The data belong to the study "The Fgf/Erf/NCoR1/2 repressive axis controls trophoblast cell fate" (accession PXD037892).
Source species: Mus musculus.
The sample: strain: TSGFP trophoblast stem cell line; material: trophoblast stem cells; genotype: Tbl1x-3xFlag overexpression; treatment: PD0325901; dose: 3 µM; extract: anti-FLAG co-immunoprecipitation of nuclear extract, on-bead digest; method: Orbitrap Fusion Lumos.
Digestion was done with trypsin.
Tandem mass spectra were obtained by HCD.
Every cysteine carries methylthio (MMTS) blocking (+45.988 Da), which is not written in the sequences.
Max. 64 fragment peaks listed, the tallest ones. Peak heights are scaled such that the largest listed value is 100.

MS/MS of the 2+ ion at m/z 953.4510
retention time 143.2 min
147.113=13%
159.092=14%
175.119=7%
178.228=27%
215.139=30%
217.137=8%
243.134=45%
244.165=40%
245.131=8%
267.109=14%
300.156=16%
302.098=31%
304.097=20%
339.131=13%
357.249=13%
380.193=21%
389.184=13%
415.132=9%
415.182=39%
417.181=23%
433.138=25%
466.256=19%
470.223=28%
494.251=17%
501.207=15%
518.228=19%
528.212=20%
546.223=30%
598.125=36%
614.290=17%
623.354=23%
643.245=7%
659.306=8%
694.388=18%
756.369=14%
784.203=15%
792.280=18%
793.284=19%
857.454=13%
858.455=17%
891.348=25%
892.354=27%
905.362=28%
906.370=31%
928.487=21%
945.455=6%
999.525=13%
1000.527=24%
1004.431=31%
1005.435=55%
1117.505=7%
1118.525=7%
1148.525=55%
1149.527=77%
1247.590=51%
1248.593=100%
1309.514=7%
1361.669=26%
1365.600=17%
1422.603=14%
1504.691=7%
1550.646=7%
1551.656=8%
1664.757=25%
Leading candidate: IEGDMIVCAAYAHELPK (99%)
Elemental formula: C83H132N20O25S3
Calculated monoisotopic mass: 1904.8835 Da
Explained intensity: 47%
Bonds covered: 14 of 16
From protein: Large ribosomal subunit protein uL18 (Rpl5, P47962)
Residues: 69-85
Order not fixed by the main ion series: I1-E2, H13-E14
Fragment ions:
147.113=13% y1
159.092=14% unknown
175.119=7% unknown
178.228=27% unknown
215.139=30% a2
217.137=8% unknown
243.134=45% b2
244.165=40% y2
245.131=8% unknown
267.109=14% unknown
300.156=16% b3
302.098=31% int EGD
304.097=20% int GDM
339.131=13% unknown
357.249=13% y3
380.193=21% int HEL
389.184=13% unknown
415.132=9% unknown
415.182=39% b4
417.181=23% int GDMI
433.138=25% int EGDM
466.256=19% unknown
470.223=28% unknown
494.251=17% unknown
501.207=15% int YAHE
518.228=19% a5
528.212=20% b5-H2O
546.223=30% b5
598.125=36% unknown
614.290=17% unknown
623.354=23% y5
643.245=7% unknown
659.306=8% b6
694.388=18% y6
756.369=14% unknown
784.203=15% unknown
792.280=18% unknown
793.284=19% unknown
857.454=13% y7
858.455=17% unknown
891.348=25% unknown
892.354=27% unknown
905.362=28% unknown
906.370=31% unknown
928.487=21% y8
945.455=6% unknown
999.525=13% y9
1000.527=24% unknown
1004.431=31% unknown
1005.435=55% unknown
1117.505=7% unknown
1118.525=7% unknown
1148.525=55% y10
1149.527=77% y10 13C
1247.590=51% y11
1248.593=100% unknown
1309.514=7% unknown
1361.669=26% unknown
1365.600=17% unknown
1422.603=14% unknown
1504.691=7% unknown
1550.646=7% unknown
1551.656=8% unknown
1664.757=25% unknown